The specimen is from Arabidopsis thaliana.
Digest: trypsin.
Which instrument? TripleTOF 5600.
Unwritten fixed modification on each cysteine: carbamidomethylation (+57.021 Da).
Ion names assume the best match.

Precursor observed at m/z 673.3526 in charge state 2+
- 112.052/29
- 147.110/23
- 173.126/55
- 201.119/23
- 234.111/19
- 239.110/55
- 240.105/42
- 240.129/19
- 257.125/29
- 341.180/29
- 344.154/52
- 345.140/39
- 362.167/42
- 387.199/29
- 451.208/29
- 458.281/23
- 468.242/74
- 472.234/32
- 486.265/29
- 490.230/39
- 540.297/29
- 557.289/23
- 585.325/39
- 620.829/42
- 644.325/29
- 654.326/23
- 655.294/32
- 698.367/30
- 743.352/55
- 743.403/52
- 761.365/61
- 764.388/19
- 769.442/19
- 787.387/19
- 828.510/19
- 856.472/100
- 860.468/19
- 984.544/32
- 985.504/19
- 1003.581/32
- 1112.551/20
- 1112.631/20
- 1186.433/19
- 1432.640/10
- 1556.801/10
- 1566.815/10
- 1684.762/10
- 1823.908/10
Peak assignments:
y2 234.111
y3 362.167
y4 490.230
y7 761.365
y8 860.468
b5 486.265
b6 585.325
b8 743.403
b9 856.472
b10 984.544
y3-H2O 344.154
y3-NH3 345.140
b5-H2O 468.242
a2 173.126
internal QQ 257.125
Assignment: SIGEVVSAIQQQS
Confidence in the match: near certain
Also possible: n/a
Modifications: none
Elemental formula: C56H96N16O22
Monoisotopic mass: 1344.6885 Da
Bonds covered: 6 of 12
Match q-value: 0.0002
Species: Arabidopsis thaliana
Precursor neutral mass: 1344.691 Da
Stretches of unproven order: S1-V5, S7-A8, Q12-S13